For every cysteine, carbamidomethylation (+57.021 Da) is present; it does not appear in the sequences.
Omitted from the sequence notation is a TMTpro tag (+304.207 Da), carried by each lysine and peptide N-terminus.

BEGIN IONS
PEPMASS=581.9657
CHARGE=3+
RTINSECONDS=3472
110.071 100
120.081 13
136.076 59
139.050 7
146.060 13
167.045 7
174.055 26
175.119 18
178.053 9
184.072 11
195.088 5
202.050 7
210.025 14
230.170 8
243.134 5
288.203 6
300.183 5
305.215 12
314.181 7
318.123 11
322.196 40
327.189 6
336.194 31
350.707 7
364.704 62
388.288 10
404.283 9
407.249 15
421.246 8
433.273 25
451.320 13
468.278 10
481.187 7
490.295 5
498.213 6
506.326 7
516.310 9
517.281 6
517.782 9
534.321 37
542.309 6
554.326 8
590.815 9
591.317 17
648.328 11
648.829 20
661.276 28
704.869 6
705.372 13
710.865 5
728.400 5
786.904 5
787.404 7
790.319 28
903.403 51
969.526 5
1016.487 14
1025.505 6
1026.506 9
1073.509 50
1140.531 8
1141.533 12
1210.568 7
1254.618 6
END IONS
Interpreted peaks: 175.12 y1; 498.21 y3; 661.28 y4; 790.32 y5; 903.40 y6; 1016.49 y7; 1073.51 y8; 1210.57 y9; 433.27 b1; 534.32 b2; 336.19 b3^2; 728.40 b4; 364.70 b4^2; 421.25 b5^2; 542.31 b7^2; 705.37 b9^2; 318.12 y2-NH3; 481.19 y3-NH3; 516.31 b2-H2O; 327.19 b3-H2O^2; 506.33 a2; 195.09 int HG; 243.13 int LE; 110.07 immonium H; 136.08 immonium Y; 305.22 intact tag
Possible identities: {"QTHGILEYYCR": "99%"}
Modified residues: only the fixed ones | Chemical formula: C71[13C]7H119N19[15N]2O22S | Precursor mass error: +1.0 ppm | Share of listed intensity explained: 61% | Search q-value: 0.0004 | Protein: Probable ATP-dependent RNA helicase DDX41 (Ddx41, Q91VN6) | Protein positions: 272-282

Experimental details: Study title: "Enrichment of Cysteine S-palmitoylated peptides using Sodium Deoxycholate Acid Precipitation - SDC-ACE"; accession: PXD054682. Species in the dataset: Acyrthosiphon pisum and Mus musculus. Sample details: material: tissue membrane protein fraction (pooled TMT mix of six tissues); tmt channels: kidney, heart, brain, liver, brown adipose tissue, white adipose tissue (2 replicates each), tissue mixture; extract: SDC-ACE enriched de-palmitoylated peptides; method: TMTpro labelling, high pH RP fractionation, Orbitrap Exploris 480, HCD; fraction: high pH fraction 04. Proteins were proteolysed with trypsin. Fragmentation by HCD.